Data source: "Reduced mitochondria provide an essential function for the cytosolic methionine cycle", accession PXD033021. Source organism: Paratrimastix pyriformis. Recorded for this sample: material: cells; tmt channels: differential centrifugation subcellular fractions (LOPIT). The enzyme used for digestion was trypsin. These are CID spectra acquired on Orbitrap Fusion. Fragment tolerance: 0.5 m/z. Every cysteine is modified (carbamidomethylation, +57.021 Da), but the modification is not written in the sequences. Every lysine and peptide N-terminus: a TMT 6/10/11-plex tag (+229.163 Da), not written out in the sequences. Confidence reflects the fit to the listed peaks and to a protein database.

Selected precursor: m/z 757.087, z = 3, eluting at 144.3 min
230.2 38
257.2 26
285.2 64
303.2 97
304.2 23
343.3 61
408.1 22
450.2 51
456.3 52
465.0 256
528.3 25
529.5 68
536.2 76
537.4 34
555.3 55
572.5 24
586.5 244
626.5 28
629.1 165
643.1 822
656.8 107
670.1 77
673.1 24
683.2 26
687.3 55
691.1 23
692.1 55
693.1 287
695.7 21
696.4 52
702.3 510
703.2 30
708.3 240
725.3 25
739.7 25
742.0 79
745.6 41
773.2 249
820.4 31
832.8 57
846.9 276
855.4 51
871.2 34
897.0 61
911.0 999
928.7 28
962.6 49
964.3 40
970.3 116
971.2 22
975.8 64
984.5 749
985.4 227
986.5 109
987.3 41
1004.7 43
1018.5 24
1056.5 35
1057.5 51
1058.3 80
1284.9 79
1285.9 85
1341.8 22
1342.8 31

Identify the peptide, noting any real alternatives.
LLKDENIPYFQFHF
Estimated probability: 99%

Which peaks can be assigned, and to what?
[(285.2, "y2-H2O"), (303.2, "y2"), (343.3, "b1"), (450.2, "y3"), (456.3, "b2"), (465.0, "b4++"), (529.5, "b5++"), (586.5, "b6++"), (643.1, "b7++"), (702.3, "b13+++"), (708.3, "y5-NH3"), (725.3, "y5"), (773.2, "b9++"), (846.9, "b10++"), (911.0, "b11++"), (928.7, "b4"), (964.3, "y13++"), (984.5, "b12++"), (1284.9, "b7"), (1341.8, "y10")]

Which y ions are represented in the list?
y2, y3, y5, y10 and y13.

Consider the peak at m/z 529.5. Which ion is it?
At m/z 529.5 the ion is b5++, which denotes the first 5 residues (LLKDE), charge 2+.

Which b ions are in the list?
b1, b2, b4, b5, b6, b7, b9, b10, b11, b12 and b13.